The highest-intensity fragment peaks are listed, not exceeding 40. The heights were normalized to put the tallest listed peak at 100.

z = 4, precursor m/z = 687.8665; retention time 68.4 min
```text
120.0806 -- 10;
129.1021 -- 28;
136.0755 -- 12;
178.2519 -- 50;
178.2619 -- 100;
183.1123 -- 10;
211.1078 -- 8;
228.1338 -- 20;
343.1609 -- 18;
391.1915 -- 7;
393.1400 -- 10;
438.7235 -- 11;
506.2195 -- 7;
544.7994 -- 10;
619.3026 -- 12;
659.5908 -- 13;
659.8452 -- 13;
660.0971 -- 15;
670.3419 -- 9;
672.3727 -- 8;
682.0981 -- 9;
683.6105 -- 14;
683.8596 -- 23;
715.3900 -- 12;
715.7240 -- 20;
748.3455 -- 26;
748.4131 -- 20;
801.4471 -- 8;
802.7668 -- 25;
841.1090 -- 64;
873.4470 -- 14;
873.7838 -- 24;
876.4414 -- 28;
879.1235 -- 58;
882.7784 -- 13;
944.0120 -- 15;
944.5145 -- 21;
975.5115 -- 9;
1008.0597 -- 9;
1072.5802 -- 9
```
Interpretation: INDYVEKGTQGKIVDLVKELDRDT
Confidence: near certain
Other possibilities: none
Mods: none
Share of listed intensity explained: 65%
Backbone bonds with an ion: 14 of 23
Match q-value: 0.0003
Protein: Alpha-1-antitrypsin (SERPINA1, P01009)
Species: Homo sapiens
Neutral mass: 2747.437 Da
Order not shown by the fragments: G8-D15, R22-T24
Fragment annotation:
136.0755	Imm-Y
211.1078	b2-NH3
228.1338	b2
343.1609	b3
391.1915	y3
393.1400	NDY internal
438.7235	y7^2
506.2195	b4
544.7994	y9^2
619.3026	y5
659.5908	y23^4
659.8452	y23^4+i
660.0971	y23^4+2i
672.3727	y18^3
683.6105	precursor-NH3^4
683.8596	precursor-NH3^4+i
715.3900	y19^3
715.7240	y19^3+i
748.3455	y6
748.4131	b20^3
802.7668	y21^3
841.1090	y22^3
876.4414	y7
879.1235	y23^3
944.0120	y17^2
944.5145	y17^2+i
975.5115	y8
1008.0597	y18^2
1072.5802	y19^2

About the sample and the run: The biological source of the sample is Homo sapiens. Sample details: material: brain tumor tissue; clinical group: medulloblastoma; extract: HLA class II immunoprecipitation (Tü39 and L243). Digestion: none; peptides measured without protease treatment. Instrument and fragmentation method: Orbitrap Fusion Lumos, HCD.